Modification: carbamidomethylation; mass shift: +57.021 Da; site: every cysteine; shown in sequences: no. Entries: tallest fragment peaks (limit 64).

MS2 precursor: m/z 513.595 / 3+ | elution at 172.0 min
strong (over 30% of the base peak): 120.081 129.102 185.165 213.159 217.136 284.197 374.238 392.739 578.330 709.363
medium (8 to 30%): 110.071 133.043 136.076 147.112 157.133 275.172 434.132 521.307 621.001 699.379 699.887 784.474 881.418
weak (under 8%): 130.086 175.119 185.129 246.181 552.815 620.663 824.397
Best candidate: VLALCTGDMGFGAVK [0.99]
Modified residues: only the fixed ones | Molecular formula: C67H111N17O20S2 | Explained intensity: 68% | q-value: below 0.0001 | Protein match: Serine--tRNA ligase (serS, Q88FT2) | Position in protein: 321-335 | Species: Pseudomonas putida | Residues the ladder does not order: V1-L2, L4-T6, G12-A13
Explained peaks: 120.081 imm(F), 129.102 y1-H2O, 130.086 y1-NH3, 133.043 imm(C(cam)), 147.112 y1, 157.133 int(LA-CO), 185.129 int(LA), 185.165 a2, 213.159 b2, 246.181 y2, 284.197 b3, 374.238 y4, 434.132 int(CTGD), 521.307 y5, 578.330 y6, 709.363 y7, 824.397 y8, 881.418 y9

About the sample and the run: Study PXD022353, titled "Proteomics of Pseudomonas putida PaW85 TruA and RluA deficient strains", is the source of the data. This sample is of Pseudomonas putida KT2440 origin. Sample conditions: strain: PaW85 (KT2440 isogenic); material: whole cells; genotype: rluA deletion; medium: M9 glucose + casamino acids; time: mid-log phase. The protein sample was treated with trypsin for digestion. Data were collected on LTQ Orbitrap XL.